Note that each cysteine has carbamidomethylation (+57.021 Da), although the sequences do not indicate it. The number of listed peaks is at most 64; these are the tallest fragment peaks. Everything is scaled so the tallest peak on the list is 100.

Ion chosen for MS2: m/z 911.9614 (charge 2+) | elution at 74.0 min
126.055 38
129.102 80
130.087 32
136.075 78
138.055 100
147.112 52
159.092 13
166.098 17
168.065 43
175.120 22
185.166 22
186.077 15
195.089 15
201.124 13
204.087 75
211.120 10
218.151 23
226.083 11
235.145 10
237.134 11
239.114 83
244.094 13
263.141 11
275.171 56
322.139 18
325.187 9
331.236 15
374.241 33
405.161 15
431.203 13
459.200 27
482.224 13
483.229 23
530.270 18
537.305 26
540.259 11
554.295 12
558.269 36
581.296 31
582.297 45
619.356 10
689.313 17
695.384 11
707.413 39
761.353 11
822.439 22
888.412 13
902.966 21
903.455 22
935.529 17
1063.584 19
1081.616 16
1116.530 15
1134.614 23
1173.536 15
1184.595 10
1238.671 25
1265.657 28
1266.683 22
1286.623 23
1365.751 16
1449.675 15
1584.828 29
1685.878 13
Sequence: HTGYVMAQIDGLYVGAK
How sure: 0.99
Calculated monoisotopic mass: 1821.9084 Da
Precursor mass error: -0.1 ppm
Bond coverage: 15 of 16
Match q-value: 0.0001
From protein: Phospholipase B-like 1 (PLBD1, Q6P4A8)
Neutral mass: 1821.908 Da
Interpreted peaks: 147.112 = y1 +K; 218.151 = y2 +A; 275.171 = y3 +G; 374.241 = y4 +V; 537.305 = y5 +Y; 707.413 = y7 +GL; 822.439 = y8 +D; 935.529 = y9 +I; 1063.584 = y10 +Q; 1134.614 = y11 +A; 1265.657 = y12 +M; 1584.828 = y15 +GYV; 1685.878 = y16 +T; 239.114 = b2 +HT; 459.200 = b4 +GY; 558.269 = b5 +V; 689.313 = b6 +M; 888.412 = b8 +AQ; 1116.530 = b10 +ID; 1173.536 = b11 +G; 1286.623 = b12 +L; 1449.675 = b13 +Y; 129.102 = y1-H2O; 130.087 = y1-NH3; 201.124 = y2-NH3; 540.259 = b5-H2O; 211.120 = a2; 431.203 = a4; 902.966 = prec-H2O^2; 903.455 = prec-NH3^2; 235.145 = internal-YV-CO; 263.141 = internal-YV; 322.139 = internal-TGY; 136.075 = imm(Y)

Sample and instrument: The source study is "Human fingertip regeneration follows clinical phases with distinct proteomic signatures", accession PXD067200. The origin of the sample is Homo sapiens. Proteins were cut into peptides with trypsin. Run on Q Exactive HF.